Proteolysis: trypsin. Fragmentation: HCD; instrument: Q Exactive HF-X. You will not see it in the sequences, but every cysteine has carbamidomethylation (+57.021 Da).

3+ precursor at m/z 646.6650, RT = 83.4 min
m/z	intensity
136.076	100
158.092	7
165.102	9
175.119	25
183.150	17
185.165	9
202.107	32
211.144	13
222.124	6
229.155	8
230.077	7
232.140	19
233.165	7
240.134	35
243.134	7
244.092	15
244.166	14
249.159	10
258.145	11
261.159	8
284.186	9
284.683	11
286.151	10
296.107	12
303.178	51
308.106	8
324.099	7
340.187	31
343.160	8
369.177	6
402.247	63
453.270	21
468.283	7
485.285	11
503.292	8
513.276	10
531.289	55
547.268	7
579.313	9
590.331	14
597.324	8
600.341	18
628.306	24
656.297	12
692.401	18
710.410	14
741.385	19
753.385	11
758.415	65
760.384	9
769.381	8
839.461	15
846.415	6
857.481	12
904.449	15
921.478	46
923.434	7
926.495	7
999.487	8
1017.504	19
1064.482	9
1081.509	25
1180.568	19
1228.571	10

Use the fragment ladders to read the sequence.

The neutral mass is 1936.973 Da for the 3+ precursor at m/z 646.6650.

In the y series, reading runs from the C-terminus and begins at water plus a proton (19.018):
y1 175.119: +156.101 = R
y2 232.140: +57.021 = G
y3 303.178: +71.038 = A
y4 402.247: +99.069 = V
y5 531.289: +129.042 = E
y7 758.415: +227.126 = a gap, perhaps A + R, or L/I + N, or Q + V
y8 921.478: +163.063 = Y
y9 1081.509: +160.031 = C(+57.02)
y10 1228.571: +147.062 = F
Taking the last y ion from MH+ leaves 709.41 = a stretch that the mass alone does not identify

b ladder, read from the N-terminal end, beginning with a proton (1.007):
b2 258.145: +257.138 = a gap, perhaps E + K, or R + T
b4 468.283: +210.138 = a gap, perhaps L/I + P
b5 597.324: +129.041 = E
b6 710.410: +113.086 = L/I
b7 857.481: +147.071 = F
b8 1017.504: +160.023 = C(+57.02)
b9 1180.568: +163.064 = Y

Together the steps give [257.138][210.138]ELFCY[227.126]EVAGR, with each open stretch written as its mass. I and L are not distinguished.

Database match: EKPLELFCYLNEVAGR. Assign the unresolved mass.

257.138 = EK (calculated 257.138)
210.138 = PL (calculated 210.137)
227.126 = LN (calculated 227.127)
Calculated mass 1936.972 Da; observed 1936.973 Da.

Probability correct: 99%
Peak identities:
136.076 → immonium Y
758.415 → y7
402.247 → y4
531.289 → y5
303.178 → y3
921.478 → y8
240.134 → b2-H2O
340.187 → int PLE
175.119 → y1
1081.509 → y9
628.306 → y6-NH3
453.270 → int PLEL
1017.504 → b8
232.140 → y2
741.385 → y7-NH3
1180.568 → b9
600.341 → int PLELF
692.401 → b6-H2O
183.150 → int PL-CO
904.449 → y8-NH3
244.092 → int NE
839.461 → b7-H2O
710.410 → b6
211.144 → int PL
857.481 → b7
296.107 → int CY-CO
258.145 → b2
513.276 → y5-H2O
1228.571 → y10
286.151 → y3-NH3
579.313 → b5-H2O
1064.482 → y9-NH3
308.106 → int FC
343.160 → int NEV
261.159 → int LF
597.324 → b5
999.487 → b8-H2O
243.134 → int LE
324.099 → int CY
158.092 → y1-NH3
233.165 → int LF-CO
468.283 → b4